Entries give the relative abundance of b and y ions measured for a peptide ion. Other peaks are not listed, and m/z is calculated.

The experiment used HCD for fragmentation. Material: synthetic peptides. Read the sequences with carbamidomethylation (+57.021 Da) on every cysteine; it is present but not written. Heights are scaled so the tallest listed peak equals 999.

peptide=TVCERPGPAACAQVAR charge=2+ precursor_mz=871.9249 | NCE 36
175.119 269 y1
201.123 38 b2
361.154 38 b3
549.280 77 y11++
627.330 192 y12++
646.298 269 b5
704.351 77 y6
943.478 154 y9
1000.499 115 y10
1039.499 115 b10
1097.552 999 y11
1199.530 38 b11
1270.567 38 b12

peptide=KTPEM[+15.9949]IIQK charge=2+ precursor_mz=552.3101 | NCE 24
147.113 70 y1
230.150 340 b2
275.171 60 y2
388.255 20 y3
437.739 370 y7++
456.245 20 b4
479.257 40 b8++
488.263 190 y8++
648.375 40 y5
716.365 30 b6
777.417 20 y6
829.449 80 b7
874.470 999 y7
957.507 120 b8
975.518 280 y8

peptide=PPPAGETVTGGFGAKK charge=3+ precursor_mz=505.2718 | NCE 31
147.113 70 y1
195.113 50 b2
275.208 80 y2
275.671 40 y5++
304.182 40 y6++
332.692 120 y7++
346.245 30 y3
363.203 60 b4
383.216 370 y8++
403.266 150 y4
420.224 100 b5
432.751 30 y9++
549.267 330 b6
550.335 70 y5
607.356 240 y6
611.825 20 y13++
650.314 649 b7
660.351 220 y14++
664.378 769 y7
708.878 270 y15++
749.383 220 b8
765.425 999 y8
850.430 20 b9
864.494 70 y9
964.473 20 b11
1151.605 20 y12

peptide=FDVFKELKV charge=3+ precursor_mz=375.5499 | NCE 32
118.086 360 y1
246.181 999 y2
263.103 799 b2
308.705 160 y5++
359.265 360 y3
362.171 240 b3
382.239 400 y6++
488.308 360 y4
489.287 120 y8++
504.282 160 b8++
616.403 559 y5
763.471 959 y6

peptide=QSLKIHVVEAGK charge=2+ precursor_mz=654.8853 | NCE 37
147.113 559 y1
204.134 989 y2
216.098 310 b2
275.171 999 y3
329.182 210 b3
370.208 50 y7++
404.214 579 y4
426.751 60 y8++
490.798 80 y9++
503.282 729 y5
570.361 90 b5
590.856 60 y11++
602.351 410 y6
707.420 130 b6
739.410 799 y7
806.488 50 b7
852.494 460 y8
980.589 200 y9
1093.673 120 y10

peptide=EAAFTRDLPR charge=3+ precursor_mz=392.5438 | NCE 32
175.119 280 y1
201.087 20 b2
272.172 200 y2
328.696 80 y5++
379.219 829 y6++
385.256 360 y3
452.754 999 y7++
488.272 889 y8++
500.283 130 y4
520.240 110 b5
523.791 140 y9++

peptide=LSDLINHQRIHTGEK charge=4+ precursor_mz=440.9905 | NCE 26
147.113 50 y1
201.123 100 b2
316.150 70 b3
407.215 20 y10+++
420.738 10 y7++
429.234 20 b4
434.225 20 y4
444.909 50 y11+++
476.928 10 b12+++
482.604 150 y12+++
484.767 40 y8++
520.946 340 y13+++
539.294 10 b9++
549.957 999 y14+++
553.297 100 y9++
610.318 230 y10++
666.860 200 y11++
714.889 10 b12++
723.402 90 y12++
780.916 20 y13++

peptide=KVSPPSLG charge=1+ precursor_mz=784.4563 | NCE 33
276.155 10 y3
373.208 170 y4
412.255 20 b4
470.261 999 y5
557.293 160 y6
596.340 20 b6
709.424 40 b7

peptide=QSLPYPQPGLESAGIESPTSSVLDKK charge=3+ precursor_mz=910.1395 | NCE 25
216.098 200 b2
275.208 67 y2
329.182 373 b3
487.779 40 y9++
531.295 40 y10++
589.298 67 b5
595.817 27 y11++
680.870 27 y13++
814.409 40 b7
958.005 320 y19++
974.552 67 y9
1022.034 27 y20++
1061.584 80 y10
1070.560 786 y21++
1152.092 80 y22++
1190.626 67 y11
1200.618 999 y23++
1210.610 13 b11
1257.160 53 y24++
1360.732 27 y13

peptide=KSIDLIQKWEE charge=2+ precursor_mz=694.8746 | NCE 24
216.134 67 b2
277.103 133 y2
329.218 67 b3
444.245 266 b4
463.182 200 y3
556.827 333 b9++
557.329 266 b5
591.277 200 y4
621.348 999 b10++
670.413 266 b6
719.336 200 y5
798.472 133 b7
832.420 133 y6
926.567 200 b8
945.504 67 y7
1060.531 67 y8
1112.646 67 b9

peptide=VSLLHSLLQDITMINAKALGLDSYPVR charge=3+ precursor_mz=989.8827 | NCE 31
175.119 285 y1
300.192 143 b3
371.240 214 y3
550.335 357 b5
553.814 143 b10++
609.846 71 y11++
610.356 214 b11++
621.336 571 y5
637.367 214 b6
645.364 71 y12++
660.880 285 b12++
702.386 214 y13++
736.362 71 y6
750.451 214 b7
849.446 143 y7
863.535 214 b8
874.972 214 y16++
875.482 285 b16++
906.468 856 y8
931.514 285 y17++
975.048 285 b18++
989.027 214 y18++
1019.552 571 y9
1031.590 214 b19++
1053.057 214 y19++
1090.589 999 y10
1106.620 285 b10
1109.599 357 y20++
1166.141 357 y21++
1174.156 143 b22++
1209.657 642 y22++
1218.684 357 y11
1219.704 285 b11
1278.186 500 y23++
1289.721 143 y12
1334.728 71 y24++
1403.764 285 y13
1516.848 71 y14